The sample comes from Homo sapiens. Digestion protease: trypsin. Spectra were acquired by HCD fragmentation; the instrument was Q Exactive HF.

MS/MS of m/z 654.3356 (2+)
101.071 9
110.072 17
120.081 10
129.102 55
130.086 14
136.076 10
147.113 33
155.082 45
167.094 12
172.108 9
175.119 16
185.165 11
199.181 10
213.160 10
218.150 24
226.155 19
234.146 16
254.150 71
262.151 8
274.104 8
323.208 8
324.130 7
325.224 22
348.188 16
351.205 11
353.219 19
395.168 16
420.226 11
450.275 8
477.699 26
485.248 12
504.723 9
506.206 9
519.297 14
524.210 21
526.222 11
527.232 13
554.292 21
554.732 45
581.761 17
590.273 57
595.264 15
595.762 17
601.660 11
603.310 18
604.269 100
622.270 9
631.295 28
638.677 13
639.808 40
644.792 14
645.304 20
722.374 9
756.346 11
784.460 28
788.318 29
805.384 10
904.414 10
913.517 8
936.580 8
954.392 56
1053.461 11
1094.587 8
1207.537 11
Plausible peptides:
1. EAH[Carbamidomethyl]EPLAVADAK (uncertain, 40%)
Measured neutral mass: 1306.657 Da
Interpreted peaks:
* 129.102 = y1-H2O+
* 147.113 = y1+
* 784.460 = y8+
* 218.150 = y2+
* 524.210 = b4+
* 554.292 = y10++
* 110.072 = immonium H
* 395.168 = b3+
* 130.086 = y1-NH3+
* 805.384 = b7+